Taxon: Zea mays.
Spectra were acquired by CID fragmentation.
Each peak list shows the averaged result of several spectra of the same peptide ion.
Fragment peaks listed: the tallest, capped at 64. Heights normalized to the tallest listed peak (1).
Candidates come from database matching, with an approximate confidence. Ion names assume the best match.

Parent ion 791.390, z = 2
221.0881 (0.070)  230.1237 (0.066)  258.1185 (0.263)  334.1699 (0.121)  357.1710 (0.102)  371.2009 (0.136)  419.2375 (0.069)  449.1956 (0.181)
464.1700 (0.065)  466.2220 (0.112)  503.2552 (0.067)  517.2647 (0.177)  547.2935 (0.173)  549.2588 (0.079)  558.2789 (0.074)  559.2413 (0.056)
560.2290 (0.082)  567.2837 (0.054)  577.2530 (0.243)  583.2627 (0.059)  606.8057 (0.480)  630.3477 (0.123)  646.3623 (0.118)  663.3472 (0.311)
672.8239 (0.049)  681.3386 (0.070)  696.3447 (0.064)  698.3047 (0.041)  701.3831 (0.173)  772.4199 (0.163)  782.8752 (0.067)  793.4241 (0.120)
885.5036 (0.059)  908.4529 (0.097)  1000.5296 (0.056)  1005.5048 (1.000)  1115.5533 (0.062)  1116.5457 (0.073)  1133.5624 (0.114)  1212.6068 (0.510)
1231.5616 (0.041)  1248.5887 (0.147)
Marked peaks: y3 at 419.2375, y4 at 547.2935, y5 at 646.3623, y6 at 793.4241, y7 at 908.4529, y8 at 1005.5048, y8++ at 503.2552, y9 at 1133.5624, y9++ at 567.2837, y10 at 1248.5887, y11++ at 681.3386, b2 at 221.0881, b3 at 334.1699, b4 at 449.1956, b5 at 577.2530, y9-H2O at 1115.5533, y9-NH3 at 1116.5457, y9-H2O++ at 558.2789, y10-NH3 at 1231.5616, y11-NH3++ at 672.8239, b5-H2O at 559.2413, b5-NH3 at 560.2290, a5 at 549.2588, int. LDQ at 357.1710
Best hit: GYLDQPDFVQMLR (confidence 0.99)
Theoretical neutral mass: 1580.7657 Da
Bond coverage: 9 of 12
Residues whose order the peaks leave open: G1-Y2, M11-R13